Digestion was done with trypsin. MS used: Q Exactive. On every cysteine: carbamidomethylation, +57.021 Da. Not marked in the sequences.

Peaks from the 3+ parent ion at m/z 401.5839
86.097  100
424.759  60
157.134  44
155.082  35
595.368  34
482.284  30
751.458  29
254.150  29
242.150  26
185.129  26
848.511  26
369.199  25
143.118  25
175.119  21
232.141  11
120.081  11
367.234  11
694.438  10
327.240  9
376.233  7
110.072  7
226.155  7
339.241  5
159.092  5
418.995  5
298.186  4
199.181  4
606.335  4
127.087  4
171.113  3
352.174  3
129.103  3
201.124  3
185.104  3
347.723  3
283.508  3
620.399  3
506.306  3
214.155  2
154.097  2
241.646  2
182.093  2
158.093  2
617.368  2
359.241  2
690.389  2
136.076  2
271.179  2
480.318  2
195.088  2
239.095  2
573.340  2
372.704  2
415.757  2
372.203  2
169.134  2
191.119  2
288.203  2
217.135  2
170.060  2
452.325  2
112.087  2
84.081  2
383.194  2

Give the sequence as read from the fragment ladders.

The neutral mass of the precursor (m/z 401.5839, 3+) is 1201.730 Da.

Starting from water plus a proton (19.018), the y series reads from the C-terminus:
y1 175.119: +156.101 = R
y2 232.141: +57.022 = G
y3 369.199: +137.058 = H
y4 482.284: +113.085 = L/I
y5 595.368: +113.084 = L/I
y6 694.438: +99.070 = V
y7 751.458: +57.020 = G
y8 848.511: +97.053 = P
What is left from the last y ion to MH+: 354.23 = a gap of unknown composition

In the b series, reading runs from the N-terminus and begins at a proton (1.007):
b2 185.129: +184.122 = a gap that could be A + L/I
b3 242.150: +57.021 = G

Across the two ladders, b 242.150 to the complement of y 848.511: 113.08 = L/I

What the steps support is (184.122 Da)GLPGVLLHGR; they leave the rest open. Leu and Ile weigh the same, so both are written L.

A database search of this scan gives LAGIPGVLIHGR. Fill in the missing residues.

LA weighs 184.121, for the gap of 184.122.
The whole peptide comes to 1201.730 Da, against 1201.730 measured.

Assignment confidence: 99%
Explained peaks: 175.119 -> y1, 232.141 -> y2, 369.199 -> y3, 185.104 -> y3²⁺, 482.284 -> y4, 241.646 -> y4²⁺, 595.368 -> y5, 298.186 -> y5²⁺, 694.438 -> y6, 347.723 -> y6²⁺, 751.458 -> y7, 376.233 -> y7²⁺, 848.511 -> y8, 424.759 -> y8²⁺, 185.129 -> b2, 242.150 -> b3, 158.093 -> y1-NH3, 352.174 -> y3-NH3, 157.134 -> a2, 214.155 -> a3, 127.087 -> int(PG-CO), 143.118 -> int(GI-CO), 155.082 -> int(PG), 171.113 -> int(GI), 195.088 -> int(HG), 254.150 -> int(PGV), 367.234 -> int(IPGV), 480.318 -> int(PGVLI), 86.097 -> immonium L/I, 110.072 -> immonium H, 112.087 -> immonium R-NH3